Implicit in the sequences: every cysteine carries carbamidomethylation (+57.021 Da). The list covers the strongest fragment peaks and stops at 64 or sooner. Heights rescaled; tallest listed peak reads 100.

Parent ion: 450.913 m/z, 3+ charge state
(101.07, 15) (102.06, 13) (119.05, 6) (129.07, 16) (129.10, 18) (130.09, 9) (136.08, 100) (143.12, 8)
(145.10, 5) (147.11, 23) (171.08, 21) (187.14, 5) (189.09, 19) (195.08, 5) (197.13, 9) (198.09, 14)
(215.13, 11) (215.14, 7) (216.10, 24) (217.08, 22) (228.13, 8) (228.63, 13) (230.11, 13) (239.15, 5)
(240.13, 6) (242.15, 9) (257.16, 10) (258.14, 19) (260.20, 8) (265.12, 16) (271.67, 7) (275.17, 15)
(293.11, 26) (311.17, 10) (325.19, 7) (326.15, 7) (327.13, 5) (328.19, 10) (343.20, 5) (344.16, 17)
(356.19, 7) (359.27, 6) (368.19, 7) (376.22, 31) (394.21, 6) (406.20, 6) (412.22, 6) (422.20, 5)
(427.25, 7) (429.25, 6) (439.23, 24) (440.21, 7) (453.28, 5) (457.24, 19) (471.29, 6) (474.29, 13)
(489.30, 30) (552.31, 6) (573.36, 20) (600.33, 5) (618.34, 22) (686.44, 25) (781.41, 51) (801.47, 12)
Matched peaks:
147.11 y1
275.17 y2
376.22 y3
489.30 y4
618.34 y5
781.41 y6
129.07 b2
242.15 b3
356.19 b4
457.24 b5
129.10 y1-H2O
130.09 y1-NH3
257.16 y2-H2O
258.14 y2-NH3
471.29 y4-H2O
600.33 y5-H2O
439.23 b5-H2O
440.21 b5-NH3
552.31 b6-H2O
101.07 a2
429.25 a5
187.14 TI-CO internal
197.13 TI-H2O internal
198.09 NT-H2O internal
215.14 TI internal
216.10 NT internal
228.13 IN internal
230.11 TQ internal
265.12 YE-CO internal
293.11 YE internal
325.19 LTQ-H2O internal
343.20 LTQ internal
406.20 IYE internal
102.06 immonium E
136.08 immonium Y
Rank 1: AGINTIYELTQK (0.99)
Modified residues: none
Calculated monoisotopic mass: 1349.7191 Da
Explained intensity: 67%
Protein match: DNA-directed RNA polymerase subunit alpha (rpoA, F4LSW3)
Residues: 269-280

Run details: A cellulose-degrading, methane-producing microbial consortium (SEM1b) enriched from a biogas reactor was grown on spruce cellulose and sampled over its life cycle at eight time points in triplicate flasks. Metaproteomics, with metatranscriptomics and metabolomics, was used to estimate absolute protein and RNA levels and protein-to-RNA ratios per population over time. Proteolytic enzyme: trypsin. Fragmentation: HCD; instrument: Q Exactive.